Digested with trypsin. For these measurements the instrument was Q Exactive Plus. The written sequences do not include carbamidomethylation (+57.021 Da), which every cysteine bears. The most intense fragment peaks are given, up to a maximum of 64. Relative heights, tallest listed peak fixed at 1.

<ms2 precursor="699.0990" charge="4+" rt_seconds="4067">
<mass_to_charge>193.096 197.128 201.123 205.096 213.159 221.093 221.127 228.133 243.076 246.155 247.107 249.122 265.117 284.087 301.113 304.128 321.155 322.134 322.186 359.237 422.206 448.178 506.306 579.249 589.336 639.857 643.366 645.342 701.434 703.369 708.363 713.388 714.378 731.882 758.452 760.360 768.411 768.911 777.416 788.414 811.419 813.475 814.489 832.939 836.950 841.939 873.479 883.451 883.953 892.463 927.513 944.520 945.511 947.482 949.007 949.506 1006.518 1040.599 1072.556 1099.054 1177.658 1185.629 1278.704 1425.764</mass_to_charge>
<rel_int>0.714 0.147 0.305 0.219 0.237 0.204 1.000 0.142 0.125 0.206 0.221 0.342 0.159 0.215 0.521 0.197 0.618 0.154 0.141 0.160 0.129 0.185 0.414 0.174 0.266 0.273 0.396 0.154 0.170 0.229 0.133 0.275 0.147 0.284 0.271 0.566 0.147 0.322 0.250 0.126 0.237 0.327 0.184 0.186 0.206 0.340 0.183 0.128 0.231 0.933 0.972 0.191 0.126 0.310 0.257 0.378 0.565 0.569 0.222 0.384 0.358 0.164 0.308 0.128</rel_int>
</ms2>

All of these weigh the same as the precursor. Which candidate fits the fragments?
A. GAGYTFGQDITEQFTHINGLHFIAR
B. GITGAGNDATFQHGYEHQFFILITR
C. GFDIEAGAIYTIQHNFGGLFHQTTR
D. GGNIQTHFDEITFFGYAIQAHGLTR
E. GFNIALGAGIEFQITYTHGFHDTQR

Best fit: A

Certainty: 99%
Fragment assignments: 193.10 [int(GY-CO)] | 205.10 [int(FG)] | 221.09 [int(GY)] | 221.13 [int(TF-CO)] | 228.13 [int(IN)] | 246.16 [y2] | 247.11 [int(YT-H2O)] | 249.12 [int(TF)] | 265.12 [int(YT)] | 301.11 [int(GQD)] | 322.19 [y5 2+] | 359.24 [y3] | 448.18 [int(FGQD)] | 506.31 [y4] | 579.25 [b6-H2O] | 589.34 [y10 2+] | 639.86 [y11 2+] | 643.37 [y5] | 713.39 [y12 2+] | 768.41 [y13-H2O 2+] | 768.91 [y13-NH3 2+] | 777.42 [y13 2+] | 813.48 [y7] | 832.94 [y14-H2O 2+] | 841.94 [y14 2+] | 883.45 [y15-H2O 2+] | 883.95 [y15-NH3 2+] | 892.46 [y15 2+] | 927.51 [y8] | 949.01 [y16 2+] | 949.51 [y16 2+ iso1] | 1006.52 [y17 2+] | 1040.60 [y9] | 1099.05 [y19 2+] | 1177.66 [y10] | 1278.70 [y11] | 1425.76 [y12]